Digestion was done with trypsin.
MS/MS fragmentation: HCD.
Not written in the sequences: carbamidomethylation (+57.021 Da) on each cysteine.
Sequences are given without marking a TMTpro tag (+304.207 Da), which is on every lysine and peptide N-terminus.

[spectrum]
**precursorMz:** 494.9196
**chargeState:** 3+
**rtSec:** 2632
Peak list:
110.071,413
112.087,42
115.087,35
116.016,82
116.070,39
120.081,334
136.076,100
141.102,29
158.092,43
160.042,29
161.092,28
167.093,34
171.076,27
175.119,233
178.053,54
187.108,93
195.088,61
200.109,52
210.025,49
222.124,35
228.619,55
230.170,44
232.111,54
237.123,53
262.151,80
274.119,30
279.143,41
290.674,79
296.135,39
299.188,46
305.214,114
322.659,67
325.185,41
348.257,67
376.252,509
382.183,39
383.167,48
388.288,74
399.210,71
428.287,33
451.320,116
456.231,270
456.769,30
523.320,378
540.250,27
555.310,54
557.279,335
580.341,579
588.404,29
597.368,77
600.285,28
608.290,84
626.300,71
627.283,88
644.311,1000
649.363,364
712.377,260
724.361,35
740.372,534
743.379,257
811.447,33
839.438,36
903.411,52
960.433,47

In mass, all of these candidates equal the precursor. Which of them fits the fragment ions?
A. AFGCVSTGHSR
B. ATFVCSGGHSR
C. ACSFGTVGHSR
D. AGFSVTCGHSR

Answer: A, AFGCVSTGHSR. Matched b and y ions stand at 18 for A, 8 for B, 8 for C and 9 for D.

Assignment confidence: 0.99
Fragment ions: y1+ at 175.119; y2+ at 262.151; y3+ at 399.210; y3++ at 200.109; y4+ at 456.231; y4++ at 228.619; y5+ at 557.279; y5++ at 279.143; y6+ at 644.311; y6++ at 322.659; y7+ at 743.379; y8+ at 903.411; y9+ at 960.433; b1+ at 376.252; b2+ at 523.320; b3+ at 580.341; b4+ at 740.372; b5+ at 839.438; y1-NH3+ at 158.092; y3-NH3+ at 382.183; y5-NH3+ at 540.250; y6-H2O+ at 626.300; y6-NH3+ at 627.283; a1+ at 348.257; a4+ at 712.377; a5+ at 811.447; internal GH-CO at 167.093; internal VS at 187.108; internal GH at 195.088; internal TGH at 296.135; internal STGH at 383.167; imm(H) at 110.071; imm(R-NH3) at 112.087; imm(F) at 120.081; tag ion at 305.214